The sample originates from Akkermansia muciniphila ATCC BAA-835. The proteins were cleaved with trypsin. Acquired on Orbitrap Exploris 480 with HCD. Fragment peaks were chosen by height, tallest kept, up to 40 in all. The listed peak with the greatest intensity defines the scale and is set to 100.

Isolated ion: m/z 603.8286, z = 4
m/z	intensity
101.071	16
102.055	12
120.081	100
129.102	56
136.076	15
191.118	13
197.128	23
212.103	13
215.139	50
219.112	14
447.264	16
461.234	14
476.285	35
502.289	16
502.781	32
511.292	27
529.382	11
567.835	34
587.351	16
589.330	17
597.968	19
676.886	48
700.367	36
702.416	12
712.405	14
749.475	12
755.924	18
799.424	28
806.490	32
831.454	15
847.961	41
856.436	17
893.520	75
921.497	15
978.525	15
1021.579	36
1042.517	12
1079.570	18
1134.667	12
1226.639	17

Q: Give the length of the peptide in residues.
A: The peptide has 22 residues.

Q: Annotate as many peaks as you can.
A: 529.382 -> y4; 806.490 -> y7; 893.520 -> y8; 447.264 -> y8^2; 1021.579 -> y9; 511.292 -> y9^2; 1134.667 -> y10; 567.835 -> y10^2; 676.886 -> y12^2; 712.405 -> y13^2; 755.924 -> y14^2; 847.961 -> y16^2; 921.497 -> y17^2; 129.102 -> y1-H2O; 502.289 -> y9-H2O^2; 502.781 -> y9-NH3^2; 1042.517 -> b10-H2O; 102.055 -> a1; 215.139 -> a2; 191.118 -> int AF-CO; 219.112 -> int AF; 101.071 -> imm Q; 120.081 -> imm F; 136.076 -> imm Y

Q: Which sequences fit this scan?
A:
  ELAEKFPSSAFALQSGGYLLRK, near certain, 99%

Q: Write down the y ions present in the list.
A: y4, y7, y8, y9, y10, y12, y13, y14, y16 and y17.